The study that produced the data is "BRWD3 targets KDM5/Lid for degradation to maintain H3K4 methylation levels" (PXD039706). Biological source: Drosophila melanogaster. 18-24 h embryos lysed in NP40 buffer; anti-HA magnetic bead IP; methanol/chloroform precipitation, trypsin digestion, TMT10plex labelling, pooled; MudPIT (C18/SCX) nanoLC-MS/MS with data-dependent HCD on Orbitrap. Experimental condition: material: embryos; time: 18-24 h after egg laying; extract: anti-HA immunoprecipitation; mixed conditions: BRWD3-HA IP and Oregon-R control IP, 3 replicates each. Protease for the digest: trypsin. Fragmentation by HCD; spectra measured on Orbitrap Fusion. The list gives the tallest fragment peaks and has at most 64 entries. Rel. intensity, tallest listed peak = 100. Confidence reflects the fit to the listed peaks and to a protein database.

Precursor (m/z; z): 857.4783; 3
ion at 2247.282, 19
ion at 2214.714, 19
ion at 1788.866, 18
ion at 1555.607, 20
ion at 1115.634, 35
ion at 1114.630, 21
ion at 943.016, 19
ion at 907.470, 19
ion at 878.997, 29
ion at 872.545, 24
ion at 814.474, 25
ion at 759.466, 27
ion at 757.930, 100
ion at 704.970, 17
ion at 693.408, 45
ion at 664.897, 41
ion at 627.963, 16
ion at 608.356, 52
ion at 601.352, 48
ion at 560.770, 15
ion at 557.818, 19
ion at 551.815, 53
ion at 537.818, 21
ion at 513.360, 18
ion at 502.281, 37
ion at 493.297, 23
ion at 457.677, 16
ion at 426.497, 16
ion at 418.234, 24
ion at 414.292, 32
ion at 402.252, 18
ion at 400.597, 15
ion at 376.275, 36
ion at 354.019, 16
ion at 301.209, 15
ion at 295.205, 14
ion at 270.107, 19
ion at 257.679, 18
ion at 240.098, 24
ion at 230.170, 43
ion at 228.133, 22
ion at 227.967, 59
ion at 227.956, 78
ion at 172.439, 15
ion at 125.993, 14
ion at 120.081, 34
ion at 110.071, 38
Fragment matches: {"502.281": "b4", "601.352": "b5 +V", "418.234": "b7^2 +PH", "551.815": "b10^2 +PAV", "608.356": "b11^2 +L", "664.897": "b12^2 +I", "693.408": "b13^2 +G", "757.930": "b14^2 +E", "814.474": "b15^2 +L", "878.997": "b16^2 +E", "943.016": "b17^2 +Q", "228.133": "internal GAV", "110.071": "imm(H)", "230.170": "cleaved tag"}
Proposed peptide: (tmt)-GSGAVPHPAVLIGELEQQLLQAN
Confidence: 99%
Other possibilities: none in contention
Mods: a TMT 6/10/11-plex tag on the N-terminus | Chemical formula: C111[13C]4H189N30[15N]O35 | Calculated monoisotopic mass: 2569.4067 Da | Precursor mass error: +2.5 ppm | Bond coverage: 11 of 22 | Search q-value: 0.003 | Protein match: LP03737p1 (zip-RC, J7JVR0) | Protein positions: 206-228 | Taxon: Drosophila melanogaster | Stretches of unproven order: G1-A4, P6-H7, P8-V10, Q18-N23